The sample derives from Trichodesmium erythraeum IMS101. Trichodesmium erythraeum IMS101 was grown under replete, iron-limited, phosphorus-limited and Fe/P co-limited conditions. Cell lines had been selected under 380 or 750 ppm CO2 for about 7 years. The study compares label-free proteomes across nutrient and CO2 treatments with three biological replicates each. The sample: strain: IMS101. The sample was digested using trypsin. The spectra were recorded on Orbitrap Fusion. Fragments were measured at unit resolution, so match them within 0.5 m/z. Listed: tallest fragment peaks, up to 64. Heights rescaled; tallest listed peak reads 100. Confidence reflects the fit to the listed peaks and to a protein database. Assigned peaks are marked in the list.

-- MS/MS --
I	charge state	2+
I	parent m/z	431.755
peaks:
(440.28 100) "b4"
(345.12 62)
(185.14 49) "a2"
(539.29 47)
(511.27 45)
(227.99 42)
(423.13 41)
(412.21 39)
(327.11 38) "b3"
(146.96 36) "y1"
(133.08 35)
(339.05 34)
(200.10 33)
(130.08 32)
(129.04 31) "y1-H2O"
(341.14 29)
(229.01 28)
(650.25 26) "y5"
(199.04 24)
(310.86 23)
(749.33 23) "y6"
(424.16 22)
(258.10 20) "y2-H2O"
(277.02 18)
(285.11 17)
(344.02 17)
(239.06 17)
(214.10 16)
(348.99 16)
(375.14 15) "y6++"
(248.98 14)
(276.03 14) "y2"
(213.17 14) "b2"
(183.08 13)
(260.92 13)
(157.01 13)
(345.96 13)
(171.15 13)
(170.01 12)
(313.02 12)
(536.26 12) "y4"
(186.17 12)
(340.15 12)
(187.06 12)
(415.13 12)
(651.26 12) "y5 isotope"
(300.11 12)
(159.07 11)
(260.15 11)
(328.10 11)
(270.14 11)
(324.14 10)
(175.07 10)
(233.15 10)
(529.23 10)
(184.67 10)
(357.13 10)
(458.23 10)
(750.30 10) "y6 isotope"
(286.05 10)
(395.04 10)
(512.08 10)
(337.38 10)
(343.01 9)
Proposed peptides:
- IVNIFEK | 0.99
Theoretical neutral mass: 861.4960 Da
Bond coverage: 6 of 6
From protein: Polysaccharide pyruvyl transferase domain-containing protein (Tery_0147, Q11A32)
Residues: 125-131
Taxon: Trichodesmium erythraeum
Residues the ladder does not order: none